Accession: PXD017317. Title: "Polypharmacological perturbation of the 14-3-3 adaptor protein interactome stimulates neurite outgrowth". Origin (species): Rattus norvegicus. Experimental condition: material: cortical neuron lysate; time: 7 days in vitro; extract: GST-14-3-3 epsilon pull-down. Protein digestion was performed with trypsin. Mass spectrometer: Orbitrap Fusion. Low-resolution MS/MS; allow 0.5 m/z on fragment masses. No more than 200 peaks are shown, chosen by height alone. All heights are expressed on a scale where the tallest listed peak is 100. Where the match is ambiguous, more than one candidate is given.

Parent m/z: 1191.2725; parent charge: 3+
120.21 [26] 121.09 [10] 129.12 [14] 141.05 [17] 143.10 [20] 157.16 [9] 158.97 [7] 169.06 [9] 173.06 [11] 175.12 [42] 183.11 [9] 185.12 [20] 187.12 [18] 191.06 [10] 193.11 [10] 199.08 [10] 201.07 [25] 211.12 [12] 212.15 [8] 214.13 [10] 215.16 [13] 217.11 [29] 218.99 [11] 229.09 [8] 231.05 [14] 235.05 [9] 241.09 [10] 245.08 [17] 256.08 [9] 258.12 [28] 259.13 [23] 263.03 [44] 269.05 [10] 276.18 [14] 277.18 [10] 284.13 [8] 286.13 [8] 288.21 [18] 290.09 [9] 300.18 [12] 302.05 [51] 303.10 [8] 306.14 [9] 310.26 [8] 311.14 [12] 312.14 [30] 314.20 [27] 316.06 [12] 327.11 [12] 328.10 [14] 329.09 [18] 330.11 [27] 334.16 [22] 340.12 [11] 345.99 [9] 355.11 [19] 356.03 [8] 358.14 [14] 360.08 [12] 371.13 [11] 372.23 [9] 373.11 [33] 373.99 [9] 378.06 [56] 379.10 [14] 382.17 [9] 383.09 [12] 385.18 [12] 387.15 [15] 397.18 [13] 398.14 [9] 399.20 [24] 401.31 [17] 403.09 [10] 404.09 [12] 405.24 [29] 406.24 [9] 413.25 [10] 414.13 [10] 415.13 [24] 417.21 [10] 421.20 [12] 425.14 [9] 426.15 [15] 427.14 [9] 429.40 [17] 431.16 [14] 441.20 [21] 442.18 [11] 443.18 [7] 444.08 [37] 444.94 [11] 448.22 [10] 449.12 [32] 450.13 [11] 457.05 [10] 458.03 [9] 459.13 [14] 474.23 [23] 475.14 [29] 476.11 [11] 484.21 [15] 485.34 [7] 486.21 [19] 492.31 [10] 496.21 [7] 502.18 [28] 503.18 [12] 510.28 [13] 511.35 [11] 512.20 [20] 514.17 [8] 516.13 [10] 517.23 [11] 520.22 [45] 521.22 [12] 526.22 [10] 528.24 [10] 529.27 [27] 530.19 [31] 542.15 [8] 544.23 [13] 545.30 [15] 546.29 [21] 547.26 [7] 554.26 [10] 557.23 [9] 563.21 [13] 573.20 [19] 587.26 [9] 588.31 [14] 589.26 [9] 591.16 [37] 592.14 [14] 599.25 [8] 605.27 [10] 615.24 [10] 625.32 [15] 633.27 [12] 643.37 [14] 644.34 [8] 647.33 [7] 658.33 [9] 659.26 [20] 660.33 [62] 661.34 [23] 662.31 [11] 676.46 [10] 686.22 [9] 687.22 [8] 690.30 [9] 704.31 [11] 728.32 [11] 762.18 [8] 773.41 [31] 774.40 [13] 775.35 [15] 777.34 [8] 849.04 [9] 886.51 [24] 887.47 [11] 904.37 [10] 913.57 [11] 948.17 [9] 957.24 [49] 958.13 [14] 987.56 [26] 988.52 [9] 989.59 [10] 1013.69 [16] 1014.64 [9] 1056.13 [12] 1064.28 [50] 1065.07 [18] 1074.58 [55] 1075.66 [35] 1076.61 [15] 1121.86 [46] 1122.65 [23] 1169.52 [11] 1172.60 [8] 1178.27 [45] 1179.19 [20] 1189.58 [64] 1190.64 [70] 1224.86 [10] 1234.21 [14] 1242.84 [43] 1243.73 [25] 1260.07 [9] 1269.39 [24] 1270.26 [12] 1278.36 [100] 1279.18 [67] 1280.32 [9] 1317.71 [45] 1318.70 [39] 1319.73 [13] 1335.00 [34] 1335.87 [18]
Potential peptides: no peptide assigned